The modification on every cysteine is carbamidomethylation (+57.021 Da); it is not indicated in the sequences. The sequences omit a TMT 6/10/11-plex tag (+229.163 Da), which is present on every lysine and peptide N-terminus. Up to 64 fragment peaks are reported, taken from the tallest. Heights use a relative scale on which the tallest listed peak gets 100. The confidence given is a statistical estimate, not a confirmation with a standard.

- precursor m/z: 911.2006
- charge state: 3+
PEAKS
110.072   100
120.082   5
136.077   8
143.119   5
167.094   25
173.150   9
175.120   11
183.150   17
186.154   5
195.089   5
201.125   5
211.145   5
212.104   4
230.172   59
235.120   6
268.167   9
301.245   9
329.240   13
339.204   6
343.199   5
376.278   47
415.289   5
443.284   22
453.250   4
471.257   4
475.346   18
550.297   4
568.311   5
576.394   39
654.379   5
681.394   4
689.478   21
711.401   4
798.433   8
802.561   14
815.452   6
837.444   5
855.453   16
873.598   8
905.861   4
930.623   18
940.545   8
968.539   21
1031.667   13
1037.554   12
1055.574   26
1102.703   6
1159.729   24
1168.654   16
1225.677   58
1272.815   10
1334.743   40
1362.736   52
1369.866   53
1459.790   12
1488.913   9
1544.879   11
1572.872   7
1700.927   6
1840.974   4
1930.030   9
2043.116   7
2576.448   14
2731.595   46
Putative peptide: VNPNGSGISLGHPIGATGALITVK, probability 99%
Precursor mass error: +0.1 ppm | Cleavages seen: 22 of 23 | From protein: Beta-ketothiolase BktB (bktB, Q0KBP1) | Position in protein: 339-362 | Protein's organism: Cupriavidus necator | Observed mass: 2730.580 Da
Ion assignments: 110.072 imm. H | 167.094 internal-GH-CO | 183.150 internal-PI-CO | 195.089 internal-GH | 201.125 internal-IS | 211.145 internal-PI | 212.104 internal-NP | 230.172 intact tag | 235.120 internal-HP | 268.167 internal-PIG | 301.245 a1 | 329.240 b1 | 339.204 internal-PIGA | 343.199 internal-IGAT | 376.278 y1 | 415.289 a2 | 443.284 b2 | 475.346 y2 | 576.394 y3 | 654.379 b4 | 689.478 y4 | 711.401 b5 | 798.433 b6 | 802.561 y5 | 815.452 b15++ | 837.444 b7-H2O | 855.453 b7 | 873.598 y6 | 930.623 y7 | 940.545 a8 | 968.539 b8 | 1031.667 y8 | 1037.554 b9-H2O | 1055.574 b9 | 1102.703 y9 | 1159.729 y10 | 1168.654 b10 | 1225.677 b11 | 1272.815 y11 | 1334.743 a12 | 1362.736 b12 | 1369.866 y12 | 1459.790 b13 | 1488.913 y13-H2O | 1544.879 a14 | 1572.872 b14 | 1700.927 b16 | 1840.974 b18-H2O | 1930.030 b19 | 2043.116 b20 | 2731.595 precursor

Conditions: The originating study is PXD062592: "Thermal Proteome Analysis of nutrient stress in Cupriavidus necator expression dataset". The sample was taken from Cupriavidus necator H16. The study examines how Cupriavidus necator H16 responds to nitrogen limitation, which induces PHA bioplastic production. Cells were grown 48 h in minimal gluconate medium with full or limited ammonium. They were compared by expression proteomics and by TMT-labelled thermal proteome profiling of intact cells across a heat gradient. Recorded for this sample: strain: H16; material: cells. The proteins had been digested by trypsin. Source instrument: Q Exactive. Processing: isotope clusters collapsed and converted to charge 1; other peaks left as measured.